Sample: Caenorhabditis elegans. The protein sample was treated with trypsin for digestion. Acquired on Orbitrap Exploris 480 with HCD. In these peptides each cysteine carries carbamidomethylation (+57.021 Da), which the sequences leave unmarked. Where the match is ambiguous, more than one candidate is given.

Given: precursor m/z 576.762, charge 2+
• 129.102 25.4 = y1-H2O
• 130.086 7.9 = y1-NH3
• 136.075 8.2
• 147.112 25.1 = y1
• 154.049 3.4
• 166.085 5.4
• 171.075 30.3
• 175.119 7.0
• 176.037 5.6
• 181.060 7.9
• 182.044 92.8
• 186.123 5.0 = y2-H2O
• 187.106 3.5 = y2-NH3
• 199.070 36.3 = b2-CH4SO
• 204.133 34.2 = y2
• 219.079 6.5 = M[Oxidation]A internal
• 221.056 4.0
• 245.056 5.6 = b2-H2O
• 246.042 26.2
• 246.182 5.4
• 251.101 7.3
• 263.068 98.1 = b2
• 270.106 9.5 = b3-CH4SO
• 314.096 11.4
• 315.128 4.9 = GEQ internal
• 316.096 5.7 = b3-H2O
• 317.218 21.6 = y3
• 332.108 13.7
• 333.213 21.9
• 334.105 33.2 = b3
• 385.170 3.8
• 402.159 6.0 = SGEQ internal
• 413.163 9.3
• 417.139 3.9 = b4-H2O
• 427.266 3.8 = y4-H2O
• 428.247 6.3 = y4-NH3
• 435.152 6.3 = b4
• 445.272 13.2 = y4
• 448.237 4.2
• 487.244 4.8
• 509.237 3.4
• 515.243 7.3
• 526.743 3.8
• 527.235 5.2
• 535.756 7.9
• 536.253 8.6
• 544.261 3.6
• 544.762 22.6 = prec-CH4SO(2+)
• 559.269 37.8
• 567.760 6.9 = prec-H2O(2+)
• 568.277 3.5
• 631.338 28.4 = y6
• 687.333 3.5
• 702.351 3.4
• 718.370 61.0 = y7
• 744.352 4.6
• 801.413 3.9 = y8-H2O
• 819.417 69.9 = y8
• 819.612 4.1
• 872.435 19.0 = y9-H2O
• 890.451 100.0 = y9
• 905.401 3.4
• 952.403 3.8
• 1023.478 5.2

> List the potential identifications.
1) DM[Oxidation]ATSGEQLGK 0.99

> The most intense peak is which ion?
The ion observed at m/z 890.451 is y9. It represents the last 9 residues (ATSGEQLGK), charge 1+.

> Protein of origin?
PX domain-containing protein (snx-1, Q9GYJ9), residues 286 to 296.

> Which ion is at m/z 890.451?
The peak at m/z 890.451 belongs to y9, i.e. the last 9 residues (ATSGEQLGK), charge 1+.